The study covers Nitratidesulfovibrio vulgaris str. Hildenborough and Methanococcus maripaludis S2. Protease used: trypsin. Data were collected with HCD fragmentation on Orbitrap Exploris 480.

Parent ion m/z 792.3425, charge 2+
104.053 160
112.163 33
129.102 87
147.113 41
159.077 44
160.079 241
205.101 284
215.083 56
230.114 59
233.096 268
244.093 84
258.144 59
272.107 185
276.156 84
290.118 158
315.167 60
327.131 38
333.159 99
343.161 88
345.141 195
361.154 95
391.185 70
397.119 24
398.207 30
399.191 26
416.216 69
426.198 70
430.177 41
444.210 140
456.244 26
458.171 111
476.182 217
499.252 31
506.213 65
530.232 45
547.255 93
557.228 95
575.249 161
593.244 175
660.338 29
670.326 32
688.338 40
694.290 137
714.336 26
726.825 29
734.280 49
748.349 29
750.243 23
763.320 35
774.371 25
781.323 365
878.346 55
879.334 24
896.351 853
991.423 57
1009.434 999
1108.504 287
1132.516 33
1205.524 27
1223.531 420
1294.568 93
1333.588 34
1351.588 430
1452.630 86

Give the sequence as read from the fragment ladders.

Precursor m/z 792.3425 at 2+ works out to 1582.670 Da neutral mass.

In the y series, reading runs from the C-terminus and begins at water plus a proton (19.018):
y1 147.113: +128.095 = K
y2 276.156: +129.043 = E
y3 391.185: +115.029 = D
y4 506.213: +115.028 = D
y5 593.244: +87.031 = S
y6 694.290: +101.046 = T
y7 781.323: +87.033 = S
y8 896.351: +115.028 = D
y9 1009.434: +113.083 = L/I
y10 1108.504: +99.070 = V
y11 1223.531: +115.027 = D
y12 1294.568: +71.037 = A
y13 1351.588: +57.020 = G
y14 1452.630: +101.042 = T
Interval from the last y ion to the full peptide (MH+): 131.05 = M

b series from the N-terminal end, starting value H+ (1.007):
b2 233.096: +232.089 = perhaps M + T (order unknown)
b3 290.118: +57.022 = G
b4 361.154: +71.036 = A
b5 476.182: +115.028 = D
b6 575.249: +99.067 = V
b7 688.338: +113.089 = L/I

The matching peptide is MTGADVIDSTSDDEK; 1582.667 Da is its calculated mass. Telling L from I takes more than these masses.

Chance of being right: 0.99
Fragment ions: 104.053: immonium M, 129.102: y1-H2O, 147.113: y1, 159.077: int(TG), 205.101: a2, 215.083: b2-H2O, 230.114: int(TGA), 233.096: b2, 244.093: int(GAD), 258.144: y2-H2O, 272.107: b3-H2O, 276.156: y2, 290.118: b3, 333.159: a4, 343.161: int(GADV), 345.141: int(TGAD), 361.154: b4, 391.185: y3, 458.171: b5-H2O, 476.182: b5, 506.213: y4, 547.255: a6, 575.249: b6, 593.244: y5, 660.338: a7, 670.326: b7-H2O, 688.338: b7, 694.290: y6, 726.825: y14^2+, 781.323: y7, 878.346: y8-H2O, 896.351: y8, 1009.434: y9, 1108.504: y10, 1205.524: y11-H2O, 1223.531: y11, 1294.568: y12, 1333.588: y13-H2O, 1351.588: y13, 1452.630: y14